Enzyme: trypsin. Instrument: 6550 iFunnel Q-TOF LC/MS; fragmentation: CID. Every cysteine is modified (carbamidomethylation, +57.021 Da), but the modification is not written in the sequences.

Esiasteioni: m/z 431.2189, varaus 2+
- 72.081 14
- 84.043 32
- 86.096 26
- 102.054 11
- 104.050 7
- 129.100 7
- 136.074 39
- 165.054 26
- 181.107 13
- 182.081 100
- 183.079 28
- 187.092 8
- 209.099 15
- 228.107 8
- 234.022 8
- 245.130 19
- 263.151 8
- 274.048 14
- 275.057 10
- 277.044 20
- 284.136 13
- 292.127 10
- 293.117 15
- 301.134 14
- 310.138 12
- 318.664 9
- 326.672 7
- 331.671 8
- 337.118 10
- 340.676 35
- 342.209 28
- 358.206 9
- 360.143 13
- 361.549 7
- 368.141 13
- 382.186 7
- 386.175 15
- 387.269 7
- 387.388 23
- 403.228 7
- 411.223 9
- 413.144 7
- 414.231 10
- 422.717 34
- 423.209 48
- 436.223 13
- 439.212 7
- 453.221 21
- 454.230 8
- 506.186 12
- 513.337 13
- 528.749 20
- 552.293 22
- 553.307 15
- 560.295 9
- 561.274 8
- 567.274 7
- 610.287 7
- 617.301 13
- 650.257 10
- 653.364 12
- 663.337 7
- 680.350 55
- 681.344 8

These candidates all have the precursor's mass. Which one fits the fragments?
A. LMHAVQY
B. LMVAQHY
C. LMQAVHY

Select A (LMHAVQY).

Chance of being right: 90%
Interpreted peaks: 182.08 (y1), 680.35 (b6), 136.07 (imm Y), 340.68 (b6^2), 84.04 (imm Q-17), 86.10 (imm L/I), 552.29 (b5), 453.22 (b4), 245.13 (b2), 72.08 (imm V), 617.30 (y5), 310.14 (y2), 292.13 (y2-18), 331.67 (b6-18^2), 104.05 (imm M), 382.19 (b3), 439.21 (int. MHAV)